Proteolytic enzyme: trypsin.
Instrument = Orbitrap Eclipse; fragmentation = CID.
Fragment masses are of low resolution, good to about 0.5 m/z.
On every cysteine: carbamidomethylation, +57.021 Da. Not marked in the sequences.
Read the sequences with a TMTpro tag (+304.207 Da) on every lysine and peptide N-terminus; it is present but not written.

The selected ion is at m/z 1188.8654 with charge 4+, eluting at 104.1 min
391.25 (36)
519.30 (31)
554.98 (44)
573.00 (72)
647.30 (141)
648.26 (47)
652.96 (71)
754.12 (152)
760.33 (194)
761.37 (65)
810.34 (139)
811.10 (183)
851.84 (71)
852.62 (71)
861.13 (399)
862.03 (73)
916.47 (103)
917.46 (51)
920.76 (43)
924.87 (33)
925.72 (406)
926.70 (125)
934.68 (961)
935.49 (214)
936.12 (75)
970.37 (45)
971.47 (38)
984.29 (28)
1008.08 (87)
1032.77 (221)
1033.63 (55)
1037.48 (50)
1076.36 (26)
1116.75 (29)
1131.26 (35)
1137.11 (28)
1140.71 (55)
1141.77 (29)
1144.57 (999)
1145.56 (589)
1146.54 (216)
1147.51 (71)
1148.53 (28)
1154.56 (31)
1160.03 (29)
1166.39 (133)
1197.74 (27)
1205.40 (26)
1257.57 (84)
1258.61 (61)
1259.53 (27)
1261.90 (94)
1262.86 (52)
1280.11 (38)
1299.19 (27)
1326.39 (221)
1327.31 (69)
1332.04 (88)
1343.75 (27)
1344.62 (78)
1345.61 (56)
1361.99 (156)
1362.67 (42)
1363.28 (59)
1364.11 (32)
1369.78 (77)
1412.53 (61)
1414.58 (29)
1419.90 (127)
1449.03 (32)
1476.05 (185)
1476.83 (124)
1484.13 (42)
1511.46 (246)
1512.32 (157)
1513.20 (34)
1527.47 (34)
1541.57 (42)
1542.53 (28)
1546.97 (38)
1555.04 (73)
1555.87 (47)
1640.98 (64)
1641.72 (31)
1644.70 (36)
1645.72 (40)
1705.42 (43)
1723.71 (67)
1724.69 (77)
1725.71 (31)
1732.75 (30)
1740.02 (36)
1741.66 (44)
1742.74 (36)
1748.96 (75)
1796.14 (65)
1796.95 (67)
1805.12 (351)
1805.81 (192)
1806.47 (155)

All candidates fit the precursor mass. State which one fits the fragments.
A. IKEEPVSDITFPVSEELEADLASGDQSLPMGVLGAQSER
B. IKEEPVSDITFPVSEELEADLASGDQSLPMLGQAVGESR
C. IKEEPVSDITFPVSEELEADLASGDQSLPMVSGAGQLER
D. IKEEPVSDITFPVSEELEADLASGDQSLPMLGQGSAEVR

It's A: IKEEPVSDITFPVSEELEADLASGDQSLPMGVLGAQSER.

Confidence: near certain
Fragment annotation:
y3 391.25
y4 519.30
y6 647.30
y6+i 648.26
b8(2+) 754.12
y7 760.33
y7+i 761.37
b9(2+) 810.34
b10(2+) 861.13
y9 916.47
y9+i 917.46
b11-H2O(2+) 925.72
b11(2+) 934.68
b13(2+) 1032.77
y11 1144.57
y11+i 1145.56
y12 1257.57
y12+i 1258.61
b17(2+) 1261.90
b18(2+) 1326.39
y13 1344.62
y13+i 1345.61
b19(2+) 1361.99
b21(2+) 1476.05
b22(2+) 1511.46
b23(2+) 1555.04
b25(2+) 1640.98
y16 1644.70
y16+i 1645.72
b28(2+) 1805.12